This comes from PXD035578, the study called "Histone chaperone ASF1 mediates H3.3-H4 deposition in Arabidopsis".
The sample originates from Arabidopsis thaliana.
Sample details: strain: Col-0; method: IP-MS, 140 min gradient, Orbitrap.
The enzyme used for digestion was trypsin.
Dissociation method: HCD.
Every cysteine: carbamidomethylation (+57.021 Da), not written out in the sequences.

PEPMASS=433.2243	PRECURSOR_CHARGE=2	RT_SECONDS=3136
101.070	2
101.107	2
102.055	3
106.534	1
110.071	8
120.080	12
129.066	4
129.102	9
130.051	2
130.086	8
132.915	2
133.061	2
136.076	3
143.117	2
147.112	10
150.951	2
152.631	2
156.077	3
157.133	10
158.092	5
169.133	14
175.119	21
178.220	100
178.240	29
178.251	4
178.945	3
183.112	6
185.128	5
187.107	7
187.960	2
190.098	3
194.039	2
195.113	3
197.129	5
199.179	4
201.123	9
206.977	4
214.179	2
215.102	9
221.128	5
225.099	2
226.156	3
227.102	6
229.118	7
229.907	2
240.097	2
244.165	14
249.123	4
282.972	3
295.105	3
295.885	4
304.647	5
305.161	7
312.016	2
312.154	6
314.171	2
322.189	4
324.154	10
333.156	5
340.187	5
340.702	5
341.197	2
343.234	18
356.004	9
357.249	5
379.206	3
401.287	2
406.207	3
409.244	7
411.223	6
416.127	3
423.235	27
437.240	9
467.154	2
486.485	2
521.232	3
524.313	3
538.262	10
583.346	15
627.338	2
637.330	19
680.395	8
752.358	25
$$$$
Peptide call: DIVDTFR
How sure: 0.98
Modified residues: none
Chemical formula: C38H60N10O13
Theoretical neutral mass: 864.4341 Da
Mass error: -0.1 ppm
Cleavages seen: 5 of 6
Measured neutral mass: 864.434 Da
Termini: one end was not made by the enzyme
Residues whose order the peaks leave open: D1-I2
Interpreted peaks:
120.080	immonium F
158.092	y(1)-NH3
175.119	y(1)
201.123	a(2)
229.118	b(2)
305.161	y(2)-NH3
322.189	y(2)
406.207	y(3)-NH3
423.235	y(3)
521.232	y(4)-NH3
538.262	y(4)
637.330	y(5)